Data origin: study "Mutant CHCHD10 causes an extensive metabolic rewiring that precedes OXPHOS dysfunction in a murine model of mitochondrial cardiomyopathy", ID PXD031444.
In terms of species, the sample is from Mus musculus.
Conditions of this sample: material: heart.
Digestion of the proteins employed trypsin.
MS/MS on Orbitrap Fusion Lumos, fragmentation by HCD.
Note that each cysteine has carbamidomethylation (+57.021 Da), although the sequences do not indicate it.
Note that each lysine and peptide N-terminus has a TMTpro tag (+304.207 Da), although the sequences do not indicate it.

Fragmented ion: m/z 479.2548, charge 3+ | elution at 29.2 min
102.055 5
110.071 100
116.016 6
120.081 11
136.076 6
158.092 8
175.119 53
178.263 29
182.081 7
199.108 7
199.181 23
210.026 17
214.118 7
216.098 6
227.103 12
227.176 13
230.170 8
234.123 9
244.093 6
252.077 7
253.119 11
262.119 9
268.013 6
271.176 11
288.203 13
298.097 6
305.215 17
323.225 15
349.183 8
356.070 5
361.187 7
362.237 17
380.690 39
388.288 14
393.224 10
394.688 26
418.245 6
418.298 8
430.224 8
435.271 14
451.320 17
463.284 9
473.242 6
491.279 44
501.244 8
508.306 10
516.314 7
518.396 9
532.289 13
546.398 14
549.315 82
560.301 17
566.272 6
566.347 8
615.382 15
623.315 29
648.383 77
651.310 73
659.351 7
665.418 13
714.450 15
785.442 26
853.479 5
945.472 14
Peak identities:
imm(H) 110.071
y4+ 549.315
y5+ 648.383
b3+ 651.310
y1+ 175.119
b2+ 491.279
a3+ 623.315
y6+ 785.442
b4++ 394.688
b1+ 362.237
whole tag 305.215
y3+ 435.271
y7+ 945.472
y2+ 288.203
y4-NH3+ 532.289
imm(F) 120.081
y2-NH3+ 271.176
y6++ 393.224
a2+ 463.284
internal NF 262.119
internal NF-CO 234.123
b6++ 501.244
y1-NH3+ 158.092
internal VNF 361.187
internal VN 214.118
internal CH 298.097
y7++ 473.242
y3-NH3+ 418.245
imm(E) 102.055
Best hit: GECHVNFIR, 99%
Formula: C56[13C]7H99N17[15N]2O17S | Calculated mass: 1434.7363 Da | Cleavages seen: 8 of 8 | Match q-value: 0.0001 | Protein's organism: Mus musculus | Neutral mass: 1434.743 Da | Residues the ladder does not order: none